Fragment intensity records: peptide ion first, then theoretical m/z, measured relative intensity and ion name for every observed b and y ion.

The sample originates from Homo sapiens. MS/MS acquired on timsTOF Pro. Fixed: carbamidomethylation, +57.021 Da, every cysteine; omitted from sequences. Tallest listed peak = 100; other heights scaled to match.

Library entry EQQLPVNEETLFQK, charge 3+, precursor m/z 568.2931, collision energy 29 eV
386.167	100	b3
422.240	61	y3
499.251	35	b4
535.324	33	y4
596.304	23	b5
602.814	35	y10^2
636.372	90	y5
659.356	27	y11^2
695.372	22	b6
723.385	19	y12^2
765.414	33	y6
809.415	22	b7
894.457	30	y7
938.458	21	b8
1008.500	60	y8
1067.500	33	b9
1107.568	20	y9
1204.621	12	y10

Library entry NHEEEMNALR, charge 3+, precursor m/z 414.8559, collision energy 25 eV
252.109	75	b2
288.203	9	y2
359.240	74	y3
381.152	76	b3
473.283	66	y4
510.194	100	b4
604.324	68	y5
639.237	79	b5
770.277	60	b6
884.320	71	b7

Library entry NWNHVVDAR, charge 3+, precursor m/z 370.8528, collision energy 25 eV
246.156	100	y2
361.183	78	y3
460.251	66	y4
559.320	76	y5
696.379	31	y6
810.422	96	y7

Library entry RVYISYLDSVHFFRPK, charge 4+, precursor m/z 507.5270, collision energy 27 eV
244.166	29	y2
416.235	94	y6^2
419.240	71	b3
465.769	52	y7^2
532.324	17	b4
547.335	37	y4
566.799	93	y9^2
619.356	20	b5
623.341	87	y10^2
694.404	44	y5
748.388	100	y12^2
831.462	61	y6
930.531	28	y7
1132.590	51	y9

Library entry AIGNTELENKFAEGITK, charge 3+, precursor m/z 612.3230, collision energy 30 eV
248.160	36	y2
418.266	58	y4
504.280	35	y9^2
547.309	55	y5
609.312	69	b11^2
618.346	68	y6
644.830	100	b12^2
740.388	79	y13^2
765.414	64	y7
797.410	85	y14^2
825.920	81	y15^2
882.462	65	y16^2
893.509	30	y8
1007.552	45	y9
1136.595	30	y10
1249.679	40	y11

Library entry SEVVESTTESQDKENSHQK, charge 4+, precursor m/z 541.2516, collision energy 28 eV
316.150	66	b3
412.230	41	y3
415.219	53	b4
499.262	50	y4
544.261	20	b5
600.784	70	y10^2
613.305	62	y5
665.305	77	y11^2
715.829	45	y12^2
742.348	20	y6
766.353	77	y13^2
809.869	59	y14^2
832.368	40	b15^2
875.884	100	b16^2
985.470	40	y8

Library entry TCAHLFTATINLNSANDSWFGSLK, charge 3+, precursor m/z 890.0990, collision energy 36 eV
404.250	66	y4
416.195	81	b7^2
470.182	36	b4
502.237	6	b9^2
551.319	77	y5
558.779	61	b10^2
583.266	28	b5
606.288	65	y11^2
615.800	85	b11^2
663.310	36	y12^2
672.342	100	b12^2
719.852	31	y13^2
729.364	67	b13^2
730.334	8	b6
737.398	33	y6
772.880	46	b14^2
776.873	68	y14^2
824.430	88	y7
831.382	57	b7
902.419	14	b8
939.457	34	y8
1003.467	41	b9
1053.500	32	y9
1124.537	35	y10
1168.587	19	y21^2
1211.569	31	y11
1230.594	36	b11
1325.612	32	y12
1457.721	47	b13

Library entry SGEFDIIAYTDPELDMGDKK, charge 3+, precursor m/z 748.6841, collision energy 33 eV
274.103	62	b3
275.208	48	y2
390.235	44	y3
421.172	100	b4
447.256	54	y4
516.755	27	y9^2
536.199	82	b5
574.269	54	y10^2
578.297	53	y5
624.792	71	y11^2
649.283	84	b6
693.324	65	y6
706.324	41	y12^2
741.843	75	y13^2
762.367	62	b7
798.385	77	y14^2
806.408	34	y7
833.404	34	b8
854.927	62	y15^2
912.440	66	y16^2
935.450	41	y8
985.974	50	y17^2
1032.503	73	y9
1147.530	30	y10
1248.578	8	y11
1411.641	40	y12

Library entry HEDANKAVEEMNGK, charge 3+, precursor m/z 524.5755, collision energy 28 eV
267.109	13	b2
318.177	41	y3
382.136	63	b3
383.678	45	b7^2
403.689	66	y7^2
433.212	23	b8^2
439.208	33	y8^2
449.218	65	y4
453.173	25	b4
503.255	67	y9^2
560.277	40	y10^2
562.254	50	b10^2
567.216	25	b5
578.260	35	y5
653.309	70	y12^2
695.311	72	b6
707.303	100	y6
717.830	60	y13^2
806.371	97	y7
865.416	48	b8
877.408	41	y8
1005.503	32	y9
1119.546	34	y10

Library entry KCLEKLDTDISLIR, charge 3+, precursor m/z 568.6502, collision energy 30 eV
288.203	15	y2
386.723	75	b6^2
401.287	76	y3
488.319	64	y4
531.260	45	b4
552.274	100	b9^2
601.403	78	y5
608.816	52	b10^2
651.867	88	y11^2
659.354	42	b5
716.430	16	y6
772.439	49	b6
788.424	38	y13^2
817.478	46	y7
932.505	52	y8
988.513	52	b8

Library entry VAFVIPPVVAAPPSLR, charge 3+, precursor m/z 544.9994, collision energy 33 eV
318.181	26	b3
375.235	41	y3
417.250	36	b4
455.279	13	y9^2
472.288	100	y4
503.806	19	y10^2
530.334	31	b5
552.332	59	y11^2
569.341	70	y5
627.386	14	b6
640.378	46	y6
711.415	34	y7
724.439	14	b7
810.483	24	y8
823.508	12	b8
909.552	12	y9
922.576	7	b9
1006.604	24	y10
1216.741	6	y12

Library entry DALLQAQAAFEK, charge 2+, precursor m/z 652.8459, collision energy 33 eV
300.155	90	b3
413.239	100	b4
494.261	42	y4
764.394	48	y7
882.468	75	b9
892.452	66	y8
1005.536	28	y9